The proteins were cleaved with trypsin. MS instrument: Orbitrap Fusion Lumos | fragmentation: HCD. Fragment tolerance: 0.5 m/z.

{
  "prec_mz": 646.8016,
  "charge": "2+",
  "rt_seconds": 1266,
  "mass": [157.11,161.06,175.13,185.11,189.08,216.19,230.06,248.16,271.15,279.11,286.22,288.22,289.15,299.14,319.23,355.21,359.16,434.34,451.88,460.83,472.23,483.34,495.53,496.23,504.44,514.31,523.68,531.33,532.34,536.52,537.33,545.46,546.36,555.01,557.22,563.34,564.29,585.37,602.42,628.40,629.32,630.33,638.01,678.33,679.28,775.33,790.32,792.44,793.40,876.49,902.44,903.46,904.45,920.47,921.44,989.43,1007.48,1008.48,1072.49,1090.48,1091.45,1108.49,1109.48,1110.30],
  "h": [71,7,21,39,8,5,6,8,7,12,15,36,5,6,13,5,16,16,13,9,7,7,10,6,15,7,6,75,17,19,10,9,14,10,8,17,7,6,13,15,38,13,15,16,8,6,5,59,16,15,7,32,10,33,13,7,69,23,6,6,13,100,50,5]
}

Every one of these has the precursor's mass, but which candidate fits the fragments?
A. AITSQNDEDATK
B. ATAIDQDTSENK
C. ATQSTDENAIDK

(A)
Match counts for b and y ions: 14 for A, 2 for B and 0 for C.

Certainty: 99%
Matched peaks: [(248.16, "y2"), (319.23, "y3"), (434.34, "y4"), (563.34, "y5"), (678.33, "y6"), (792.44, "y7"), (920.47, "y8"), (460.83, "y8^2"), (1007.48, "y9"), (504.44, "y9^2"), (1108.49, "y10"), (555.01, "y10^2"), (185.11, "b2"), (286.22, "b3"), (775.33, "y7-NH3"), (902.44, "y8-H2O"), (903.46, "y8-NH3"), (451.88, "y8-H2O^2"), (989.43, "y9-H2O"), (1090.48, "y10-H2O"), (1091.45, "y10-NH3"), (602.42, "y11-H2O^2"), (355.21, "b4-H2O"), (483.34, "b5-H2O"), (157.11, "a2"), (638.01, "prec-H2O^2"), (564.29, "y5 isotope"), (679.28, "y6 isotope"), (793.40, "y7 isotope"), (904.45, "y8-NH3 isotope"), (921.44, "y8 isotope"), (1008.48, "y9 isotope"), (1109.48, "y10 isotope")]